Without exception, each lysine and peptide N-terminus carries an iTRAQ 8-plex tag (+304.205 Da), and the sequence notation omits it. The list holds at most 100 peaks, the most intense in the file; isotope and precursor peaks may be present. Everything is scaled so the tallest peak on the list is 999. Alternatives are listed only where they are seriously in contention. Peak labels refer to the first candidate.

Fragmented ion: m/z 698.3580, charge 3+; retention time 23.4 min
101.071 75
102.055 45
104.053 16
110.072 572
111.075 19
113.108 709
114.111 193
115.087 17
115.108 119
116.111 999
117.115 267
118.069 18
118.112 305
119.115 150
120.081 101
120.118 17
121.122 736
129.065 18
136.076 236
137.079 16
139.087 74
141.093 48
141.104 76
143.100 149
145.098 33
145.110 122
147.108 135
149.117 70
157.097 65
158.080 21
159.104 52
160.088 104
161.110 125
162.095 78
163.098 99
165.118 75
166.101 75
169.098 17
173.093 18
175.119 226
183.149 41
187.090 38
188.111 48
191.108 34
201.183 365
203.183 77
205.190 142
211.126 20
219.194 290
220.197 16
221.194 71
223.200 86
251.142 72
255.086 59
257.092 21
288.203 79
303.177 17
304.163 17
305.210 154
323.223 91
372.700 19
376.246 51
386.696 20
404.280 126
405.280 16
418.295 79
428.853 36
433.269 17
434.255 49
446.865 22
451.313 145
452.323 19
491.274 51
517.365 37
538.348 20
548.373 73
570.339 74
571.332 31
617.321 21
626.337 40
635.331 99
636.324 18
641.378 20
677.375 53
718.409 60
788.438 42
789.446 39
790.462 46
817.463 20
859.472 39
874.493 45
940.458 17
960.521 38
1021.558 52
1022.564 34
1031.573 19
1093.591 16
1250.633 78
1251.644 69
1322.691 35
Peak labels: y1 (175.119), y2 (288.203), y6 (718.409), y7 (817.463), y8 (874.493), y9 (1021.558), y12 (1250.633), b1 (376.246), b2 (491.274), b4 (635.331), b5++ (386.696), y4-NH3++ (251.142), b4-H2O (617.321), internal-FGV (304.163), immonium E (102.055), immonium H (110.072), whole tag (305.210), tag reporter (113.108), tag reporter (114.111), tag reporter (115.108), tag reporter (116.111), tag reporter (117.115), tag reporter (118.112), tag reporter (119.115), tag reporter (120.118), tag reporter (121.122), immonium H iso1 (111.075), y9 iso1 (1022.564), y12 iso1 (1251.644)
Peptide: ADGSHAGGDFGVTVTELR - 99%
Formula: C82[13C]7H141N26[15N]O31 | Theoretical neutral mass: 2092.0492 Da | Matched intensity: 54% | Backbone bonds with an ion: 11 of 17 | Source protein: Calcium-transporting ATPase (A0A3Q1EGS4) | Position in protein: 25-42 | Taxon: Acanthochromis polyacanthus | Precursor neutral mass: 2092.052 Da | Order taken from the database: G3-S4, G7-D9, T13-E16

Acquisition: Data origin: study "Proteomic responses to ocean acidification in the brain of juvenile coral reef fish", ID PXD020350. The analysed material came from Acanthochromis polyacanthus. Sample details: material: whole brain; time: juvenile, 5 weeks old; extract: protein, tryptic peptides, SCX fractionated; mixed channels: control and elevated CO2 (short-term, long-term, inter-generational) for sensitive and tolerant parental phenotypes. Enzyme used for proteolysis: trypsin. For these measurements the instrument was Q Exactive HF.